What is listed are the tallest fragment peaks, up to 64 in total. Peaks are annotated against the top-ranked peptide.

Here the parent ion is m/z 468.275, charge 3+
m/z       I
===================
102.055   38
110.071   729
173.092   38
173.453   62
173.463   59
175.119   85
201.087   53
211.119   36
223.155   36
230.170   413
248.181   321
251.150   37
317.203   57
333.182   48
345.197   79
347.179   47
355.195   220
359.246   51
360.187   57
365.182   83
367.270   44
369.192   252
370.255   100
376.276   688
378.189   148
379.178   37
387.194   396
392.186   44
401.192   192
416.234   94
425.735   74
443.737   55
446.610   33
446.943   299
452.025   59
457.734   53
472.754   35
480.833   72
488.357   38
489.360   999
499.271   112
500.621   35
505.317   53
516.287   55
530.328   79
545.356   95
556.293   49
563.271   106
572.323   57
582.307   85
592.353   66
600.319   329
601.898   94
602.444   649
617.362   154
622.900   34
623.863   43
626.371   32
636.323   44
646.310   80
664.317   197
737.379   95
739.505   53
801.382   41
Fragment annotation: y1 (376.276); y2 (489.360); y3 (602.444); y4 (739.505); y4^2 (370.255); b1 (345.197); b2 (416.234); b3 (563.271); b4 (664.317); b5 (801.382); b5^2 (401.192); b6^2 (457.734); y1-NH3 (359.246); b3-CH4SO (499.271); b4-CH4SO (600.319); b4-H2O (646.310); b5-CH4SO (737.379); b5-H2O^2 (392.186); a1 (317.203); a4 (636.323); parent-CH4SO^3 (446.943); int. HL-CO (223.155); int. HL (251.150); immonium H (110.071); whole tag (230.170)
Match: [TMT6plex]-DAM[Oxidation]THLIK[TMT6plex], probability 99%
Mods: a TMT 6/10/11-plex tag on the N-terminus, oxidation on M3 and a TMT 6/10/11-plex tag on K8 | Calculated monoisotopic mass: 1401.8056 Da | Cleavages seen: 7 of 7 | Neutral mass: 1401.803 Da | Order not shown by the fragments: none

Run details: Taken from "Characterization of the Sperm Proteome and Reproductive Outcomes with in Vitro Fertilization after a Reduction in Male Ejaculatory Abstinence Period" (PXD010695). Sampled organism(s): Homo sapiens. Sample conditions: material: sperm from semen; clinical group: normal. Digestion was done with trypsin. Fragmentation by HCD; spectra measured on Orbitrap Fusion.